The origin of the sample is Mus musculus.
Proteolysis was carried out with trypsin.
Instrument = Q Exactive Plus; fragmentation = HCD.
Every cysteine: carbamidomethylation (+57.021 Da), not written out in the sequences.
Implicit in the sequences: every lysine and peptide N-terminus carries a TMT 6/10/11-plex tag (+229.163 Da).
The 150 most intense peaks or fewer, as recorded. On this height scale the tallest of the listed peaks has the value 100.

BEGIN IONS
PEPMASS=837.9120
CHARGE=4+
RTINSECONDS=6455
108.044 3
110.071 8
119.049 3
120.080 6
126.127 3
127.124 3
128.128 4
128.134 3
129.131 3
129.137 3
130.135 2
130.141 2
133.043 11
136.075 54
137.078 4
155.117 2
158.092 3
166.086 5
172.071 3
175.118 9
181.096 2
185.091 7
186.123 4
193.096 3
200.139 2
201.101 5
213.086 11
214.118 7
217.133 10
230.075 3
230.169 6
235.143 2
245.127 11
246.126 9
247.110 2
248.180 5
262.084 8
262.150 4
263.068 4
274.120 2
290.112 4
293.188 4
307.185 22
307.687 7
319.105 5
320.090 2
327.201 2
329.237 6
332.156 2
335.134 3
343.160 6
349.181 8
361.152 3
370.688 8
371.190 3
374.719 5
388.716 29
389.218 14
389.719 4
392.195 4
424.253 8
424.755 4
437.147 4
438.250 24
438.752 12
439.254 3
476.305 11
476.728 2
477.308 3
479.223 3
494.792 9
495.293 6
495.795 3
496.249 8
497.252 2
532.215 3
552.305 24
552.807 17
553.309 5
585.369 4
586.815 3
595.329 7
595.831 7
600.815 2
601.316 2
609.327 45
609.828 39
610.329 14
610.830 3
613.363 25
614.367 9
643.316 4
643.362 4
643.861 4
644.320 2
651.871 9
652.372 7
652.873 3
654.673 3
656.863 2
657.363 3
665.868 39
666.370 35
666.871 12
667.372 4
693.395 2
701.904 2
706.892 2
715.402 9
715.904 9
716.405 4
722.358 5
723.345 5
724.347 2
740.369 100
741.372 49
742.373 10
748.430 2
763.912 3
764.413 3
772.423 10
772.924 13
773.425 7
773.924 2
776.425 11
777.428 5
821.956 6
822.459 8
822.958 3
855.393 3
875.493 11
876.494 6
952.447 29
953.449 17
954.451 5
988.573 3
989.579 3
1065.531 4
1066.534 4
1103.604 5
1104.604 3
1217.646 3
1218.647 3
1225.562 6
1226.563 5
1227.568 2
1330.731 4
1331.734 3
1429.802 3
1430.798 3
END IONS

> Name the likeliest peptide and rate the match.
VFHYVLDNLVNVM[Oxidation]NGYCLPDPFFSSR
Chance of being right: 99%

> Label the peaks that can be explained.
imm. H = 110.071, imm. F = 120.080, reporter ion = 126.127, reporter ion = 127.124, reporter ion = 128.128, reporter ion = 128.134, reporter ion = 129.131, reporter ion = 129.137, reporter ion = 130.135, reporter ion = 130.141, imm. C(cam) = 133.043, imm. Y = 136.075, imm. Y 13C = 137.078, y1-17 = 158.092, int. NG = 172.071, y1 = 175.118, int. PD-28 = 185.091, int. VN-28 = 186.123, int. PD = 213.086, int. VN = 214.118, int. PF-28 = 217.133, int. DN = 230.075, whole tag = 230.169, int. PF = 245.127, int. CL-28 = 246.126, int. VM[Oxidation] = 247.110, int. M[Oxidation]N = 262.084, y2 = 262.150, int. CL = 274.120, b3(2+) = 307.185, b3(2+) 13C = 307.687, int. M[Oxidation]NG = 319.105, int. NLV = 327.201, b1 = 329.237, y3-17 = 332.156, int. NGY = 335.134, int. LDN = 343.160, y3 = 349.181, int. NVM[Oxidation] = 361.152, y6(2+) = 370.688, y6(2+) 13C = 371.190, b4(2+) = 388.716, b4(2+) 13C = 389.218, b4(2+) 13C2 = 389.719, int. PFF = 392.195, b5(2+) = 438.250, b5(2+) 13C = 438.752, b5(2+) 13C2 = 439.254, b2 = 476.305, y8(2+) = 476.728, b2 13C = 477.308, y4-17 = 479.223, b6(2+) = 494.792, b6(2+) 13C = 495.293, b6(2+) 13C2 = 495.795, y4 = 496.249, y4 13C = 497.252, b7(2+) = 552.305, b7(2+) 13C = 552.807, b7(2+) 13C2 = 553.309, a3 = 585.369, b8-17(2+) = 600.815, b8-17(2+) 13C = 601.316, b8(2+) = 609.327, b8(2+) 13C = 609.828, b8(2+) 13C2 = 610.329, b8(2+) 13C3 = 610.830, b3 = 613.363, b3 13C = 614.367, y5 = 643.316, y5 13C = 644.320, b9-18(2+) = 656.863, b9-18(2+) 13C = 657.363, b9(2+) = 665.868, b9(2+) 13C = 666.370, b9(2+) 13C2 = 666.871, b9(2+) 13C3 = 667.372, b10-17(2+) = 706.892, b10(2+) = 715.402, b10(2+) 13C = 715.904, b10(2+) 13C2 = 716.405, y6-18 = 722.358, y6-17 = 723.345, y6-17 13C = 724.347, y6 = 740.369, y6 13C = 741.372, y6 13C2 = 742.373, a4 = 748.430, b11-17(2+) = 763.912, b11-17(2+) 13C = 764.413, b11(2+) = 772.423, b11(2+) 13C = 772.924, b11(2+) 13C2 = 773.425, b11(2+) 13C3 = 773.924, b4 = 776.425, b4 13C = 777.428, b12(2+) = 821.956, b12(2+) 13C = 822.459, b12(2+) 13C2 = 822.958, y7 = 855.393, b5 = 875.493, b5 13C = 876.494, y8 = 952.447, y8 13C = 953.449, y8 13C2 = 954.451, b6 = 988.573, b6 13C = 989.579, y9 = 1065.531, y9 13C = 1066.534, b7 = 1103.604, b7 13C = 1104.604, b8 = 1217.646, b8 13C = 1218.647, y10 = 1225.562, y10 13C = 1226.563, y10 13C2 = 1227.568, b9 = 1330.731, b9 13C = 1331.734, b10 = 1429.802, b10 13C = 1430.798

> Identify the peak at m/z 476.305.
Ion: b2. m/z: 476.305. Corresponds to the first 2 residues (VF), charge 1+.

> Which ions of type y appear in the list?
y1, y2, y3, y4, y5, y6, y7, y8, y9 and y10.

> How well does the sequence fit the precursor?
-3.6 ppm, based on a calculated m/z of 837.9150.